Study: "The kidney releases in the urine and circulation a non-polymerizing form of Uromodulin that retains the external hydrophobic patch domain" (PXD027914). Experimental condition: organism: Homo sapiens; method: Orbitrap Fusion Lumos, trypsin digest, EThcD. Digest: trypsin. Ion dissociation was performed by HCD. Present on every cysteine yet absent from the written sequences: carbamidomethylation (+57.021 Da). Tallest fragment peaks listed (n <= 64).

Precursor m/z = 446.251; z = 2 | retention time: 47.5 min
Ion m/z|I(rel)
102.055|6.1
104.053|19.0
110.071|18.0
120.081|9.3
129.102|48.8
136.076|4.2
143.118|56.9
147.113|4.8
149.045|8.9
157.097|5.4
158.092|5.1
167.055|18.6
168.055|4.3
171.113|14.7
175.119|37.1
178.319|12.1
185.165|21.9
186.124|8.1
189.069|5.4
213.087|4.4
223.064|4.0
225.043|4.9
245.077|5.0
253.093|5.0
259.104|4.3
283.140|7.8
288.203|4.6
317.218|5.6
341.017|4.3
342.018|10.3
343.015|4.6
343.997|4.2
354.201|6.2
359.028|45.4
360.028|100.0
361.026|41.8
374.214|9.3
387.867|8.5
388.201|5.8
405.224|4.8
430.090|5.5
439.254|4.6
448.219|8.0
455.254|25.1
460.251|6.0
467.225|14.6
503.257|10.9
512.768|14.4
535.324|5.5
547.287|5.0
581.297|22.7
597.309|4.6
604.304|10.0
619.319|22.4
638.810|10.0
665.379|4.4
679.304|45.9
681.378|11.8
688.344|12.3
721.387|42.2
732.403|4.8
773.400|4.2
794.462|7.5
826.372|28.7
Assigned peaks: 147.113: y1, 317.218: y3, 535.324: y5, 721.387: y7, 171.113: b2, 129.102: y1-H2O, 143.118: a2, 102.055: immonium E, 120.081: immonium F
Proposed sequence: AVGEAFGLK [high, 90%]
Modified residues: none
Calculated monoisotopic mass: 890.4862 Da
Intensity explained: 21%
Neutral mass: 890.487 Da